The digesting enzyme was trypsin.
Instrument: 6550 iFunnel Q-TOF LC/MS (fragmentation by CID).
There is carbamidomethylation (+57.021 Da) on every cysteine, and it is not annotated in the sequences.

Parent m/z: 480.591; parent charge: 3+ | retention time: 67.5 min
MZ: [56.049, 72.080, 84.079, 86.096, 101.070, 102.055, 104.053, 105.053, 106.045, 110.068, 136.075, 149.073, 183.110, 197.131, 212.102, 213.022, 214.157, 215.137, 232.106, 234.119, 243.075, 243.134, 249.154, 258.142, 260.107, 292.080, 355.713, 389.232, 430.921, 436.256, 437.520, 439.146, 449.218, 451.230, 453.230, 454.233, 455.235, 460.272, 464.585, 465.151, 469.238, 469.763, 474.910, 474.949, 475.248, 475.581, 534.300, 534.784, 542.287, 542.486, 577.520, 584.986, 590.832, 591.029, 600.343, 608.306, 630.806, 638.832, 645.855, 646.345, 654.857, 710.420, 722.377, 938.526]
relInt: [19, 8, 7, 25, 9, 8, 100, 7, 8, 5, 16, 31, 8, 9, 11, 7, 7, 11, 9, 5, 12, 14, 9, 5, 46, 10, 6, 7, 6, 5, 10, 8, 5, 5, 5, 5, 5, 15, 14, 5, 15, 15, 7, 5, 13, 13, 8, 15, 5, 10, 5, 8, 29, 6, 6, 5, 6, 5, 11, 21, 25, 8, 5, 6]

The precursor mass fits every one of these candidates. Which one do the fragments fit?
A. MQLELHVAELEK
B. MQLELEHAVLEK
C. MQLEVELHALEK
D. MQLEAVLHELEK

Final answer: C, MQLEVELHALEK. The counts of b and y ions that match are 7 for A, 7 for B, 10 for C and 7 for D.

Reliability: 99%
Assignments: 72.080 is immonium V | 84.079 is immonium K-NH3 | 86.096 is immonium L/I | 101.070 is immonium Q | 102.055 is immonium E | 104.053 is immonium M | 215.137 is int LE-CO | 243.134 is int LE | 258.142 is y2-H2O | 260.107 is b2 | 355.713 is y6 2+ | 389.232 is y3 | 451.230 is int ELHA | 460.272 is y4 | 469.763 is y8 2+ | 474.910 is precursor-NH3 3+ | 534.300 is y9 2+ | 590.832 is y10 2+ | 645.855 is y11-H2O 2+ | 646.345 is y11-NH3 2+ | 654.857 is y11 2+ | 710.420 is y6 | 938.526 is y8